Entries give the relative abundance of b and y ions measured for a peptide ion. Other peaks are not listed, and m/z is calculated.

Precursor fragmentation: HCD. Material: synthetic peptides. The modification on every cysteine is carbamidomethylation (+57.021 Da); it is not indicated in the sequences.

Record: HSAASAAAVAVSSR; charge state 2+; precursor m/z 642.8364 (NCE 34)
175.119|1230 [y1]
225.098|7676 [b2]
262.151|130 [y2]
296.135|1730 [b3]
334.162|89 [b8(2+)]
349.183|605 [y3]
367.172|1501 [b4]
383.696|91 [b9(2+)]
448.251|553 [y4]
454.204|396 [b5]
519.289|1094 [y5]
525.242|541 [b6]
596.279|596 [b7]
618.357|1024 [y6]
667.316|562 [b8]
689.394|1647 [y7]
760.431|2664 [y8]
766.384|377 [b9]
831.468|2319 [y9]
837.421|279 [b10]
918.500|4885 [y10]
936.490|175 [b11]
989.537|5415 [y11]
1060.575|9663 [y12]
1147.607|10000 [y13]

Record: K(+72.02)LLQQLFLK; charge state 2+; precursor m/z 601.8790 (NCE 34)
147.113|3923 [y1]
260.197|1946 [y2]
314.207|4602 [b2]
342.208|248 [b5(2+)]
407.265|2878 [y3]
427.292|2612 [b3]
520.349|1327 [y4]
555.350|333 [b4]
648.408|1597 [y5]
683.409|756 [b5]
776.466|2659 [y6]
796.493|318 [b6]
889.551|10000 [y7]
1002.635|2981 [y8]

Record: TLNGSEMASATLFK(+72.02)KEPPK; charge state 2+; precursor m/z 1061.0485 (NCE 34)
147.113|704 [y1]
215.139|393 [b2]
244.166|850 [y2]
329.182|380 [b3]
341.218|10000 [y3]
470.261|2493 [y4]
1651.836|8394 [b15]
1780.879|599 [b16]

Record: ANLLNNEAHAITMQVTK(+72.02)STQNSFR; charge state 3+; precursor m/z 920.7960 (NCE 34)
175.119|1783 [y1]
186.087|6621 [b2]
299.171|4294 [b3]
322.187|873 [y2]
409.219|880 [y3]
412.255|366 [b4]
523.262|2190 [y4]
524.762|392 [b10(2+)]
631.828|321 [b12(2+)]
651.321|1805 [y5]
752.369|3516 [y6]
839.401|10000 [y7]
960.983|288 [y16(2+)]
977.480|1154 [b9]
1039.517|4480 [y8]
1048.517|2015 [b10]
1140.564|9062 [y9]
1161.601|4690 [b11]
1239.633|3811 [y10]
1262.649|928 [b12]
1293.635|402 [b23(2+)]
1367.691|1586 [y11]
1393.689|756 [b13]
1498.732|598 [y12]
1521.748|1021 [b14]
1599.780|1122 [y13]
1620.816|427 [b15]
1712.864|587 [y14]
1783.901|579 [y15]

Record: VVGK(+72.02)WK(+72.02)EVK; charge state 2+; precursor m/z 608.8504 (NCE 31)
147.113|4709 [y1]
199.144|5181 [b2]
246.181|1458 [y2]
256.166|528 [b3]
375.224|2854 [y3]
456.282|154 [b4]
481.271|704 [y6(2+)]
509.782|150 [y7(2+)]
559.316|3389 [y8(2+)]
575.340|786 [y4]
761.419|4097 [y5]
961.535|571 [y6]
971.520|131 [b7]
1018.557|10000 [y7]
1117.625|1826 [y8]

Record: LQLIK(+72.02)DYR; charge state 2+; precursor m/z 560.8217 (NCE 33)
175.119|861 [y1]
242.150|4680 [b2]
327.166|175 [y4(2+)]
338.182|5415 [y2]
355.234|1130 [b3]
383.708|325 [y5(2+)]
440.250|113 [y6(2+)]
453.209|921 [y3]
468.318|51 [b4]
653.325|3069 [y4]
766.409|4001 [y5]
879.493|10000 [y6]
1007.552|746 [y7]

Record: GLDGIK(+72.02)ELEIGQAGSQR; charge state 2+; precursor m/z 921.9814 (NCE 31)
171.113|2856 [b2]
175.119|1544 [y1]
286.140|1858 [b3]
303.178|706 [y2]
343.161|4136 [b4]
390.210|644 [y3]
447.231|2786 [y4]
456.245|1633 [b5]
473.241|92 [y9(2+)]
518.268|2399 [y5]
599.322|257 [b11(2+)]
646.327|1213 [y6]
656.361|688 [b6]
703.348|10000 [y7]
770.896|33 [b15(2+)]
785.404|576 [b7]
816.432|5312 [y8]
893.471|66 [y16(2+)]
898.488|292 [b8]
945.475|5215 [y9]
1027.531|426 [b9]
1058.559|5840 [y10]
1140.615|274 [b10]
1187.601|5732 [y11]
1197.636|51 [b11]
1387.718|4917 [y12]
1557.823|201 [y14]
1672.850|61 [y15]

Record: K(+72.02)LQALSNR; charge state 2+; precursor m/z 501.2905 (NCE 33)
175.119|1909 [y1]
289.162|376 [y2]
314.207|1477 [b2]
376.194|1814 [y3]
442.266|1238 [b3]
489.278|1697 [y4]
513.303|219 [b4]
560.315|4106 [y5]
688.374|10000 [y6]
801.458|2739 [y7]

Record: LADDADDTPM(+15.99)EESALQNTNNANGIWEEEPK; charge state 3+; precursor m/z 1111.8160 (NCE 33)
147.113|2620 [y1]
244.166|10000 [y2]
300.155|2324 [b3]
415.182|5186 [b4]
486.219|4482 [b5]
601.246|3103 [b6]
631.293|4729 [y5]
817.373|5527 [y6]
987.478|3794 [y8]
1101.521|6953 [y9]
1172.558|4783 [y10]
1400.644|2859 [y12]
1501.692|3435 [y13]